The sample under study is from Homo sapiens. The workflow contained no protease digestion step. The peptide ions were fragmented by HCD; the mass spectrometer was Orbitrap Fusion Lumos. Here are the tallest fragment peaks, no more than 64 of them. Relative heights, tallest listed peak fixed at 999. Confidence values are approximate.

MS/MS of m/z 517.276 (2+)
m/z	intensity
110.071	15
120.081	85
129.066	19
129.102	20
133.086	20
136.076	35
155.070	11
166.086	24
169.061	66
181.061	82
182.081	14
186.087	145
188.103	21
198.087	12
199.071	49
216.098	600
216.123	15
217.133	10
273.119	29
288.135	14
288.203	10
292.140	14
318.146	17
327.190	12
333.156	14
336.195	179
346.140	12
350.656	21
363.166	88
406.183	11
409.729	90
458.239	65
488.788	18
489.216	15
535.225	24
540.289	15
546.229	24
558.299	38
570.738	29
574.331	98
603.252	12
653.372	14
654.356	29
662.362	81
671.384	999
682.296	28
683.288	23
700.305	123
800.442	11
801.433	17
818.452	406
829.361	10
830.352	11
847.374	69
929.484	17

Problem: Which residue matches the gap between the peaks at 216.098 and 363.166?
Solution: Gap: 147.068 | Match: phenylalanine (F) | Residue mass: 147.068

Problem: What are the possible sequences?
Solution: SQFPGTQRL
Posterior probability: 99%

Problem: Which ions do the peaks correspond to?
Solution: imm(F) at 120.081 | a2 at 188.103 | b2-H2O at 198.087 | b2-NH3 at 199.071 | b2 at 216.098 | y2 at 288.203 | y6-H2O++ at 327.190 | y6++ at 336.195 | b3-NH3 at 346.140 | b3 at 363.166 | y7++ at 409.729 | internal PGTQR at 540.289 | y5 at 574.331 | y6-H2O at 653.372 | y6-NH3 at 654.356 | y6 at 671.384 | y7-H2O at 800.442 | y7-NH3 at 801.433 | y7 at 818.452 | y8-NH3 at 929.484

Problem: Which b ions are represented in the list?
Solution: b2 and b3.

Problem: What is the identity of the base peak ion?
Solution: The peak at m/z 671.384 belongs to y6, i.e. the last 6 residues (PGTQRL), charge 1+.